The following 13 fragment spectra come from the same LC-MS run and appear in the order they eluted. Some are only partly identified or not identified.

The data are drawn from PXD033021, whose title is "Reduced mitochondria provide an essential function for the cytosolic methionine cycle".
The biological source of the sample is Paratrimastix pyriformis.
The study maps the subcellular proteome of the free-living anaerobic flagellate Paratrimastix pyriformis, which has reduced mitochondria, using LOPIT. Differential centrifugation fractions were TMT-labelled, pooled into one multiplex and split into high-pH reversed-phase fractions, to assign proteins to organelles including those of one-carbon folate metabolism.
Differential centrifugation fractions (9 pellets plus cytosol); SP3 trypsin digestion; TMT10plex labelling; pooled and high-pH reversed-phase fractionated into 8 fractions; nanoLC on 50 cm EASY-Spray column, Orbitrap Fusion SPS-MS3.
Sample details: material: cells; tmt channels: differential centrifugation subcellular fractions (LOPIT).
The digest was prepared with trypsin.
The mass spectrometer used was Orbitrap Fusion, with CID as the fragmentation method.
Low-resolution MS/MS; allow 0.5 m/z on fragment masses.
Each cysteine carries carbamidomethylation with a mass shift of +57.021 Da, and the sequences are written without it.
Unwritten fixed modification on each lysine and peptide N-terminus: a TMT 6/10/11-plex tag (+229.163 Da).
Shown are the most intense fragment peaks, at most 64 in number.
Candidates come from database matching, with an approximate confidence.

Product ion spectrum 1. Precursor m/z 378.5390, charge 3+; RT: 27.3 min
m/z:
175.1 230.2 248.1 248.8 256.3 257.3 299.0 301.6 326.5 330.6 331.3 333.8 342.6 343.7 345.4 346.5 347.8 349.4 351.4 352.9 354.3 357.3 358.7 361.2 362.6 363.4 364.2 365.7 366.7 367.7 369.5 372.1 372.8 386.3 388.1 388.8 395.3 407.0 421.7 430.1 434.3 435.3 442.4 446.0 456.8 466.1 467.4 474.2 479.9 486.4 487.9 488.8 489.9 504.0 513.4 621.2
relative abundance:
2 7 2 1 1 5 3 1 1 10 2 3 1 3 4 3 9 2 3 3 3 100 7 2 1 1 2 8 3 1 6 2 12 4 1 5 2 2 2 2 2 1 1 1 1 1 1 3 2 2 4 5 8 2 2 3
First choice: unknown

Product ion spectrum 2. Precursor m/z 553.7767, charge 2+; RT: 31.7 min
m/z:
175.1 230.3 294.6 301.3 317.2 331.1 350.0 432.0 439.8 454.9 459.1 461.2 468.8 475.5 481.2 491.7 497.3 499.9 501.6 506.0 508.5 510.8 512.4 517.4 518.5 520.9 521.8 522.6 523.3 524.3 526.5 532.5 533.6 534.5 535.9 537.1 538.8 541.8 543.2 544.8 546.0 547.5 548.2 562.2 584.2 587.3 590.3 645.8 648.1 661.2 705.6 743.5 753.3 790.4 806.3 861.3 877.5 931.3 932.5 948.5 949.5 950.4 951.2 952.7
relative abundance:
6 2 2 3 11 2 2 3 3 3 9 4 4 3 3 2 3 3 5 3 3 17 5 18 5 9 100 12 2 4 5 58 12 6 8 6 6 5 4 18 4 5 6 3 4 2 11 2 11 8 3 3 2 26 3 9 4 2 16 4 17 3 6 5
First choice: ACEAEAAR
Probability: 0.80
Other possibilities: another sequence or form (confidence 0.20)
Marked peaks:
- 175.1: y1
- 301.3: b1
- 317.2: y3
- 461.2: b2
- 517.4: y5
- 518.5: y5 iso1
- 544.8: precursor-H2O(2+)
- 562.2: a3
- 590.3: b3
- 661.2: b4
- 790.4: b5
- 806.3: y7
- 861.3: b6
- 932.5: b7

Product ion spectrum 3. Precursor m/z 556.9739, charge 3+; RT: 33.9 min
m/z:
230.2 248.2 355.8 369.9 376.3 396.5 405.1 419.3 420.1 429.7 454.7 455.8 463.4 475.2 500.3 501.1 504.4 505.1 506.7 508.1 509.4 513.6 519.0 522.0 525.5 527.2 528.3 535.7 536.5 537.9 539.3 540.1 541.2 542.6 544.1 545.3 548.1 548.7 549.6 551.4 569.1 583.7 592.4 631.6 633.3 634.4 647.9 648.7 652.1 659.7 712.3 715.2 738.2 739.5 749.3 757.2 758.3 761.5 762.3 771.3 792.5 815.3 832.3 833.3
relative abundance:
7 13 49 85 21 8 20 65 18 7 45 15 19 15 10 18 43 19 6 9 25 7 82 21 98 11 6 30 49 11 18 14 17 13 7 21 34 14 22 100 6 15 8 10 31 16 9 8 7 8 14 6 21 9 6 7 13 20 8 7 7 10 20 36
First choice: not identified

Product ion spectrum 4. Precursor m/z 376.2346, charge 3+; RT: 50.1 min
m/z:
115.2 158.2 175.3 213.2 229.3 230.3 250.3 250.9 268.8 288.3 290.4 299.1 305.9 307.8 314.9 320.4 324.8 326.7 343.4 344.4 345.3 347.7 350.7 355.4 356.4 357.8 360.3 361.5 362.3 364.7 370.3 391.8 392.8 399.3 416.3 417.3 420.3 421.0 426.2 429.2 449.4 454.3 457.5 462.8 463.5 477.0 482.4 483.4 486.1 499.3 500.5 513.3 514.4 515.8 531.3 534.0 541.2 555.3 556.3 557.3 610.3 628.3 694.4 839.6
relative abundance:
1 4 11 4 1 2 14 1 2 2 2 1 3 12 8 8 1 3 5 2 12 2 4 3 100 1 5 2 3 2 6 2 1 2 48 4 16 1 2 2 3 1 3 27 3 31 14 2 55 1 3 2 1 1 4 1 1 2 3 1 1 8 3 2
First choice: LRPDAGIR
Probability: 0.98
Marked peaks:
- 158.2: y1-NH3
- 175.3: y1
- 250.3: b2(2+)
- 288.3: y2
- 314.9: y6(2+)
- 343.4: b1
- 345.3: y3
- 356.4: b4(2+)
- 416.3: y4
- 417.3: y4 iso1
- 420.3: b6(2+)
- 477.0: b7(2+)
- 482.4: b2-NH3
- 483.4: b2-NH3 iso1
- 513.3: y5-H2O
- 531.3: y5
- 628.3: y6

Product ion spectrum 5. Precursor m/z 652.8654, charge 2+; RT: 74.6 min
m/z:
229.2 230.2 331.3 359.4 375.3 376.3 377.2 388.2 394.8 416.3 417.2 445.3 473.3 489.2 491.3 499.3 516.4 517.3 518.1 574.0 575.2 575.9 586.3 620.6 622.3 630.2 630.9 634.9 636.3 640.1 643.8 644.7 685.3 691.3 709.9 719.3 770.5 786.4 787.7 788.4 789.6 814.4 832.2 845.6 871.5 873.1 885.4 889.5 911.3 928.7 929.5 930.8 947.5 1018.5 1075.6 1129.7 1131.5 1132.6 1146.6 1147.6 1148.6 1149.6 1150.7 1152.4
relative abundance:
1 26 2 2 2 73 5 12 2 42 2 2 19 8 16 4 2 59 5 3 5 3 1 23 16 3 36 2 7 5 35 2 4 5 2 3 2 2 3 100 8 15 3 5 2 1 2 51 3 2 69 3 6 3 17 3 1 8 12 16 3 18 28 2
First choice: WTPAEDK
Probability: 0.95
Marked peaks:
- 376.3: y1
- 377.2: y1 iso1
- 388.2: a1
- 394.8: y5(2+)
- 416.3: b1
- 417.2: b1 iso1
- 445.3: y6(2+)
- 473.3: y2-H2O
- 489.2: a2
- 491.3: y2
- 499.3: b2-H2O
- 517.3: b2
- 518.1: b2 iso1
- 643.8: precursor-H2O(2+)
- 685.3: b4
- 691.3: y4
- 786.4: a5
- 788.4: y5
- 789.6: y5 iso1
- 814.4: b5
- 871.5: y6-H2O
- 889.5: y6
- 929.5: b6

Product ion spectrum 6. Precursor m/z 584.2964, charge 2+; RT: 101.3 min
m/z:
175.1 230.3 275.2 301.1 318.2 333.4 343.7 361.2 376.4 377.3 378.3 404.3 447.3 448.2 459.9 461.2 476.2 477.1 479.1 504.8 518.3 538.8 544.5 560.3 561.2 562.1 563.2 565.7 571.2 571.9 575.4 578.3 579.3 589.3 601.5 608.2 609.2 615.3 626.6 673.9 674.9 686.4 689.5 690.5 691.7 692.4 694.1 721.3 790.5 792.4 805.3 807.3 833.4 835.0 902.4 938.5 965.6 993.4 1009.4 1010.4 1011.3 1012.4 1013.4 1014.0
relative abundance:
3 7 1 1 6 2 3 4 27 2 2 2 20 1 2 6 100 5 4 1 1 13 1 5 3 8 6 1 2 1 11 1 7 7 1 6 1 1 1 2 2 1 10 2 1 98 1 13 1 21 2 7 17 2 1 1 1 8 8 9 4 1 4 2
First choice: MDLPFCR
Probability: 0.90
Marked peaks:
- 175.1: y1
- 361.2: b1
- 476.2: b2
- 477.1: b2 iso1
- 562.1: y4-NH3
- 575.4: precursor-H2O(2+)
- 579.3: y4
- 589.3: b3
- 692.4: y5
- 805.3: a5
- 807.3: y6
- 833.4: b5
- 993.4: b6

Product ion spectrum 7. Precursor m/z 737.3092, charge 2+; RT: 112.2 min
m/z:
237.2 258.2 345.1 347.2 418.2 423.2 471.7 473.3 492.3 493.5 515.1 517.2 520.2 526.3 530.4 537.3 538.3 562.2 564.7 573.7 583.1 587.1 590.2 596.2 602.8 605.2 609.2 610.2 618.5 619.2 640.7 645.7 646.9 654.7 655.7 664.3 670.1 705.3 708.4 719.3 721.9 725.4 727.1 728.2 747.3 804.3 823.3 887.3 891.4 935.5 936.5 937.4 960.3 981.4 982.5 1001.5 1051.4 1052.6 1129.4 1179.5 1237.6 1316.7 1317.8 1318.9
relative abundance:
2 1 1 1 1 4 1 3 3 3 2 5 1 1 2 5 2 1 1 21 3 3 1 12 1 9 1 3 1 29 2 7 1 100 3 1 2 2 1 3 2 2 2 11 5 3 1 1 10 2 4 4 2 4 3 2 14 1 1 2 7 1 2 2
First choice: unidentified

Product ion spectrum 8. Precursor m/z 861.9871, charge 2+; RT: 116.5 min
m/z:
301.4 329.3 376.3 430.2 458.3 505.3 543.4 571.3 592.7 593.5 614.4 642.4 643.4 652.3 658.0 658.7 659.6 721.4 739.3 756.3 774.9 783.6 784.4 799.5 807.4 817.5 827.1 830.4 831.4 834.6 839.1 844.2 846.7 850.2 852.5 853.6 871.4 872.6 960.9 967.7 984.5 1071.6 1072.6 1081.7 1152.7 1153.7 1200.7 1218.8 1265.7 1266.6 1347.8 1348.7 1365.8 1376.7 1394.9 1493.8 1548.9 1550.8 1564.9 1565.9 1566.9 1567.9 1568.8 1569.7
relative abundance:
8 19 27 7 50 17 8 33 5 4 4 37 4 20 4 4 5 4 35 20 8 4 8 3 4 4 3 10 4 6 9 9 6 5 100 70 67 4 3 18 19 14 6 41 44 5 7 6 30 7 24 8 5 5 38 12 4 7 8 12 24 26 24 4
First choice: unknown

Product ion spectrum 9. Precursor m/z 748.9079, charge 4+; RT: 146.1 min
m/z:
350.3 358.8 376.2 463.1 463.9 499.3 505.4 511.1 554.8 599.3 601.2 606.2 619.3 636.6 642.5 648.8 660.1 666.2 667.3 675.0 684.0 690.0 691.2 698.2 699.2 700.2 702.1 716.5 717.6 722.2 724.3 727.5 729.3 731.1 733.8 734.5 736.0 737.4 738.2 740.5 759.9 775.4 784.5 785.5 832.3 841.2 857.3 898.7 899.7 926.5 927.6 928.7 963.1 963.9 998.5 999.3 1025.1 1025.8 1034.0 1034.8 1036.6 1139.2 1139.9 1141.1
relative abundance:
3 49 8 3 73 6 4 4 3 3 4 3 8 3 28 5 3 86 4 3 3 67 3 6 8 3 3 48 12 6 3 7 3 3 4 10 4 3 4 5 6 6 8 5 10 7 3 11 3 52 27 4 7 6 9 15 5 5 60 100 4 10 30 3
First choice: LWETDAHTLVATLDEAAPLPNEK
Probability: 0.99
Marked peaks:
- 358.8: y4(2+)
- 376.2: y1
- 463.9: y6(2+)
- 505.4: y2
- 619.3: y3
- 716.5: y4
- 717.6: y4 iso1
- 784.5: b12(2+)
- 832.3: b13-H2O(2+) or b13-NH3(2+)
- 898.7: b14(2+)
- 926.5: y6
- 927.6: y6 iso1
- 963.1: b15(2+)
- 998.5: b16(2+)
- 1034.0: b17(2+)
- 1139.2: b19(2+)

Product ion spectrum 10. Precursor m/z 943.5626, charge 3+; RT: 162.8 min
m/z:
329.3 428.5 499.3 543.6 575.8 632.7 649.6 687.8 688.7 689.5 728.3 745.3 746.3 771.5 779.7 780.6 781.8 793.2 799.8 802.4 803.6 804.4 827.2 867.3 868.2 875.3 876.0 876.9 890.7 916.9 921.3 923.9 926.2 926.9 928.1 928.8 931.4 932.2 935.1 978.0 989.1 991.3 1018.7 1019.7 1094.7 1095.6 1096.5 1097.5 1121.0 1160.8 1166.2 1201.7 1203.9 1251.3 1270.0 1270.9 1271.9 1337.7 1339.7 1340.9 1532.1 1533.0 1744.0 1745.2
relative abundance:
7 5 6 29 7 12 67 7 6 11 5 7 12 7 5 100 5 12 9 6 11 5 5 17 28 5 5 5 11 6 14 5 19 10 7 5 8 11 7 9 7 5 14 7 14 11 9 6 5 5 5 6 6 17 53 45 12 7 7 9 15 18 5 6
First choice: VVASAAKPDFDPLALPTLLLYR
Probability: 0.85
Other possibilities: another sequence or form (confidence 0.15)
Marked peaks:
- 329.3: b1
- 428.5: b2
- 499.3: b3
- 543.6: b7(2+)
- 649.6: b9(2+)
- 728.3: b6
- 780.6: b11(2+)
- 921.3: b14(2+)
- 978.0: b15(2+)
- 1270.0: y11
- 1270.9: y11 iso1
- 1532.1: y13
- 1533.0: y13 iso1
- 1744.0: y15
- 1745.2: y15 iso1

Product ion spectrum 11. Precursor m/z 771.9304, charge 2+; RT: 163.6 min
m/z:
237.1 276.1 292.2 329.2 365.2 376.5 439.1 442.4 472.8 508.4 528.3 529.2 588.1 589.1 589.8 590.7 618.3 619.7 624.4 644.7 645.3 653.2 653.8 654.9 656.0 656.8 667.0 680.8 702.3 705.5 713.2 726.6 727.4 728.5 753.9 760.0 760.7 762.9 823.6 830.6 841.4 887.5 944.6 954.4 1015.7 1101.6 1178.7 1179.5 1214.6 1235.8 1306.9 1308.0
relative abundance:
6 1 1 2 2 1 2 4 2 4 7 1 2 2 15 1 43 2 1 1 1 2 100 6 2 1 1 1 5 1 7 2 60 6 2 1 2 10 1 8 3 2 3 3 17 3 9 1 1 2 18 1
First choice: unidentified

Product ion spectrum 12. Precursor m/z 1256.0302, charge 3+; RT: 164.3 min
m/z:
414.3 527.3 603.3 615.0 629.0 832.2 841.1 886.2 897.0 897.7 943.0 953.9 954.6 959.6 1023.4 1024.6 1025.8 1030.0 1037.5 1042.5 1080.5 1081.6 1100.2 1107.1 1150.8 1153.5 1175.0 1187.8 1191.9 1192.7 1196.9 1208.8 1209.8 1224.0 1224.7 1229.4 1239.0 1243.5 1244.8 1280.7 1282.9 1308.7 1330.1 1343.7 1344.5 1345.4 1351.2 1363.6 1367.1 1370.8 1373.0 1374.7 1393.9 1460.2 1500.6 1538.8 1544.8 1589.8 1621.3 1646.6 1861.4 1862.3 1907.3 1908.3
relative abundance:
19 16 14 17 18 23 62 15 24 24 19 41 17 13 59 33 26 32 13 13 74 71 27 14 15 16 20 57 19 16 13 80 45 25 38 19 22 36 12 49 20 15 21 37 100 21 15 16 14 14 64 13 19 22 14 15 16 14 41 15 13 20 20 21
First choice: IALYSTRPNATFDLLPIEEAIQGPPGAGGLVSLR
Probability: 0.90
Marked peaks:
- 414.3: b2
- 527.3: b3
- 897.0: b14(2+)
- 953.9: b15(2+)
- 1023.4: y11
- 1024.6: y11 iso1
- 1080.5: y12
- 1175.0: y23(2+)
- 1187.8: b19(2+)
- 1208.8: y13
- 1209.8: y13 iso1
- 1343.7: b22(2+)
- 1367.1: y27(2+)
- 1374.7: y15-H2O
- 1460.2: b25-H2O(2+)
- 1538.8: y30(2+)

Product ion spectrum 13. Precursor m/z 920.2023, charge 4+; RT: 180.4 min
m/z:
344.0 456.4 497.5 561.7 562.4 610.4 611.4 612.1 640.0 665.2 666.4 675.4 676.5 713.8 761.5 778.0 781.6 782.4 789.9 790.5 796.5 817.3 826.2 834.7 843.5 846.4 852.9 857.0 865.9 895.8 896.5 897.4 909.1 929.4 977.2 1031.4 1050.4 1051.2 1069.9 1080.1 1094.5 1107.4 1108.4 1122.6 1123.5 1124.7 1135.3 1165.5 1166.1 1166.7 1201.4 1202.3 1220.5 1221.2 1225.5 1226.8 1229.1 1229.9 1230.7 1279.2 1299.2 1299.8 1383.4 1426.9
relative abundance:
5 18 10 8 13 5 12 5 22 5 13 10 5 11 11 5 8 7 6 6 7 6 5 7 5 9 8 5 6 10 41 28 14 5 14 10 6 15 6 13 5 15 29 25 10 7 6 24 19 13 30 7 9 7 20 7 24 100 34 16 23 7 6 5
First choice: LLPIDDPEVGADGGFIEQMLASMNYYHAEPR
Probability: 0.90
Marked peaks:
- 456.4: b2
- 497.5: b7(2+)
- 611.4: b9(2+)
- 640.0: b10(2+)
- 666.4: b4
- 761.5: b13(2+)
- 781.6: b5
- 852.9: y23(3+)
- 895.8: y24(3+)
- 896.5: b6
- 897.4: b6 iso1
- 977.2: y16(2+)
- 1050.4: y17(2+)
- 1107.4: y19(2+)
- 1122.6: b8
- 1123.5: b8 iso1
- 1165.5: y20(2+)
- 1229.1: y22(2+)